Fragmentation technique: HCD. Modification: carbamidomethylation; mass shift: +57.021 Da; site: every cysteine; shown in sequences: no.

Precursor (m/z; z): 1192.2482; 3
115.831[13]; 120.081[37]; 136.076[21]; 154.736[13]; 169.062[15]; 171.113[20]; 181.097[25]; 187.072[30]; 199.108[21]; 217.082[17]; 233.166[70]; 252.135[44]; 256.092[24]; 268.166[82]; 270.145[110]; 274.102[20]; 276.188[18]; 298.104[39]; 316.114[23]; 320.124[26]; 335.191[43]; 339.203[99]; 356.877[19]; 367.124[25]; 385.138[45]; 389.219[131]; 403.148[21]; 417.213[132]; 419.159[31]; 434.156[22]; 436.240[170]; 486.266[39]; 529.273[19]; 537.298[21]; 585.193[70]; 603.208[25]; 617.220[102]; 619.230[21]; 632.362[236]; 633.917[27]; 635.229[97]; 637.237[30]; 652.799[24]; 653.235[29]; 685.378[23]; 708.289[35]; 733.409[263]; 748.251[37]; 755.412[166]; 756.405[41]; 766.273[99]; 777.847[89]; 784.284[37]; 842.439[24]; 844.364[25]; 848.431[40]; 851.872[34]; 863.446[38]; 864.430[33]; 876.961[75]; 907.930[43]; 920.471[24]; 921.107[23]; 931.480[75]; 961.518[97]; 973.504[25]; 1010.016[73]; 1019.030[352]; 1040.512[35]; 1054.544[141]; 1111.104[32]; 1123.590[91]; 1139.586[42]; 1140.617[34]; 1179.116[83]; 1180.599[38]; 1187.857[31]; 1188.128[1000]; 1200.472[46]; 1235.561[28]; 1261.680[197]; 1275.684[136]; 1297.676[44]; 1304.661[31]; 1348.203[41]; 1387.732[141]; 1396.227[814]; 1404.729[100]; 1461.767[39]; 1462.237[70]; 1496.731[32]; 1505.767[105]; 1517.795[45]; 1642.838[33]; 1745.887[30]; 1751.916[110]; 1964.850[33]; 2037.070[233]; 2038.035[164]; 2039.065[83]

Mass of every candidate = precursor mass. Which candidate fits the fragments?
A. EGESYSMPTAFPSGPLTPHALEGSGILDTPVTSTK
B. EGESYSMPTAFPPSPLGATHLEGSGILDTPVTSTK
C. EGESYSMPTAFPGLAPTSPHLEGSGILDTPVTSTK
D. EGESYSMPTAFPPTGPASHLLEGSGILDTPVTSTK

It's C: EGESYSMPTAFPGLAPTSPHLEGSGILDTPVTSTK. b and y ions matched: 23 for A, 20 for B, 25 for C and 20 for D.

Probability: 99%
Annotated peaks:
| m/z | ion |
|---|---|
| 1188.128 | y24^2 |
| 1396.227 | y28^2 |
| 1019.030 | y20^2 |
| 733.409 | y7 |
| 632.362 | y6 |
| 2037.070 | y20 |
| 1261.680 | y25^2 |
| 436.240 | y4 |
| 1387.732 | y28-17^2 |
| 1054.544 | y21^2 |
| 1275.684 | y13 |
| 417.213 | internal PTAF |
| 1751.916 | y17 |
| 270.145 | internal PTA |
| 1404.729 | y14 |
| 339.203 | internal PGLA |
| 766.273 | b7-18 |
| 961.518 | y9 |
| 635.229 | b6-18 |
| 1179.116 | y24-18^2 |
| 268.166 | internal PGL |
| 1010.016 | y20-18^2 |
| 1200.472 | b11 |
| 1517.795 | y15 |
| 385.138 | b4-18 |
| 252.135 | internal PTA-18 |
| 335.191 | y3 |
| 1139.586 | y23^2 |
| 848.431 | y8 |
| 298.104 | b3-18 |
| 1461.767 | y29^2 |
| 784.284 | b7 |
| 120.081 | imm. F |
| 1496.731 | y30-17^2 |
| 1111.104 | y22^2 |
| 187.072 | b2 |
| 653.235 | b6 |
| 181.097 | internal PT-18 |
| 256.092 | internal GES-18 |
| 316.114 | b3 |
| 136.076 | imm. Y |
| 199.108 | internal PT |
| 403.148 | b4 |
| 274.102 | internal GES |
| 171.113 | internal GL |
| 217.082 | internal ES |
| 169.062 | b2-18 |